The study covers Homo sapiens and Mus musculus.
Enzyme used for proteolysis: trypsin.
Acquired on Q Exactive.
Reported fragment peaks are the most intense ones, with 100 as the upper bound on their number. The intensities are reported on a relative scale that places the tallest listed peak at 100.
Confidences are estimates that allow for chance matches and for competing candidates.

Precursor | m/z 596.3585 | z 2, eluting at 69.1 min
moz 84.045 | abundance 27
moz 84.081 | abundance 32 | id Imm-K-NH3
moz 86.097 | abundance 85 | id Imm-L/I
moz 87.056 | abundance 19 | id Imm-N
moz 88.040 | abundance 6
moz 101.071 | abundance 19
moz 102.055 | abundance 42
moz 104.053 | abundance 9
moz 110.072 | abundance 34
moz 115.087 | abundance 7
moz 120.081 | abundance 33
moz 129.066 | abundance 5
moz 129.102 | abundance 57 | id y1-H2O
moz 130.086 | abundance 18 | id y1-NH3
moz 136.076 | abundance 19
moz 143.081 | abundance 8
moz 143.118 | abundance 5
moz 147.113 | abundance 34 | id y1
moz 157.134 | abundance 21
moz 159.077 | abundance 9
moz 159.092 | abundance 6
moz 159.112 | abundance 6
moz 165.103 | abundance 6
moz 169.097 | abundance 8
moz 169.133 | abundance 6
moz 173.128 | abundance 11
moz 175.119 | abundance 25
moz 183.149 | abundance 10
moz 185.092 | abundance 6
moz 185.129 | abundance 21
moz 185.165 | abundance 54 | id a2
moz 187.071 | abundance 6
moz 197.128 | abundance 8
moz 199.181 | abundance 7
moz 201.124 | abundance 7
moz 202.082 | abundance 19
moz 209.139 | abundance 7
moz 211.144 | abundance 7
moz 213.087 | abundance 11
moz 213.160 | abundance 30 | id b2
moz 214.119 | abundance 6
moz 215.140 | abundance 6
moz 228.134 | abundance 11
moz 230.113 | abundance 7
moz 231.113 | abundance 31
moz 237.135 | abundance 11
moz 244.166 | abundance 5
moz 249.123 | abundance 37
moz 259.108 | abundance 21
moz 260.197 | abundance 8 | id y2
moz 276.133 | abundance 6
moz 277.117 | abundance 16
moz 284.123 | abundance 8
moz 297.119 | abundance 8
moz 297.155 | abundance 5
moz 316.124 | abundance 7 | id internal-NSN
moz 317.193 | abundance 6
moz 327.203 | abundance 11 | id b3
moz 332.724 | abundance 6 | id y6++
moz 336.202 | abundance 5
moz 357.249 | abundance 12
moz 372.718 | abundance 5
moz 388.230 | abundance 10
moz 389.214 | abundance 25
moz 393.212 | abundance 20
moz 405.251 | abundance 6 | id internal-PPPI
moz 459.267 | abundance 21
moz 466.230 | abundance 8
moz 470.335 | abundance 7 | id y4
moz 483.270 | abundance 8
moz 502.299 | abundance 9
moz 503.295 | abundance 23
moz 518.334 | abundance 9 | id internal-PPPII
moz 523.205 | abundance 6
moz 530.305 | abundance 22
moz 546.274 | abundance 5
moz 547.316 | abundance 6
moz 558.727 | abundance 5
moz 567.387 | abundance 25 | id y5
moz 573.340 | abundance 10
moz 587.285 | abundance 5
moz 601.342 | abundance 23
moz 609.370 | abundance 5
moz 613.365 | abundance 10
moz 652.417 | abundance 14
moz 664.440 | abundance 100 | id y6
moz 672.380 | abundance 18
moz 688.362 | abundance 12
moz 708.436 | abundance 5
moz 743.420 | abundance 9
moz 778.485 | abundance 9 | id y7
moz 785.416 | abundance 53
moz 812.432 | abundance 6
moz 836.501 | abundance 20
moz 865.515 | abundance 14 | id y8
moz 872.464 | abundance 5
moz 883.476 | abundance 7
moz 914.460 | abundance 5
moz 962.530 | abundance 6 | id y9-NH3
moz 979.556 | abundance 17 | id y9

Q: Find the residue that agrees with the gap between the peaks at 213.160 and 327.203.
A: gap=114.043; residue=asparagine (N); residue mass=114.043

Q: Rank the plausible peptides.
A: VLNSNPPPIIK
How sure: 99%
Further peaks fit a co-eluting peptide: EFEPDAIGGGAK/2 at m/z 595.79, with b2 277.117, y5 389.214, y6 502.299, y7 573.340, y8 688.362, y9 785.416, y10 914.460